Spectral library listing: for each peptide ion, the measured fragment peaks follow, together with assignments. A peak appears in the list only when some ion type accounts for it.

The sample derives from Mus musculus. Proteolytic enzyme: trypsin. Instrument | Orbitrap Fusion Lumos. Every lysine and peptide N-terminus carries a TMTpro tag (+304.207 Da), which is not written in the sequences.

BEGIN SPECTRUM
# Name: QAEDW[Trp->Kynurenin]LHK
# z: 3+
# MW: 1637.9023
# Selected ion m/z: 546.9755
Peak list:
588.3785[1000] y2+
451.3195[745] y1+
110.0712[349] immonium H
938.4516[335] b5+
748.3788[291] b4+
433.2723[259] b1+
633.3526[255] b3+
504.3101[217] b2+
305.2142[194] tag ion
1051.5344[172] b6+
701.4617[139] y3+
306.1084[80] int(DW[Trp->Kynurenin])
1206.6377[64] y7+
1023.5384[54] a6+
570.3676[42] y2-H2O+
405.2784[35] a1+
605.3566[32] a3+
487.2841[32] b2-NH3+
316.1138[30] int(AED)
251.1501[29] int(LH)
201.0865[29] int(AE)
540.9700[28] prec-H2O+++
227.0659[28] int(ED-H2O)
351.2349[28] y3++
476.3157[27] a2+
1006.5591[26] y5+
245.0765[22] int(ED)
END SPECTRUM
Estimated confidence: highly likely, 90%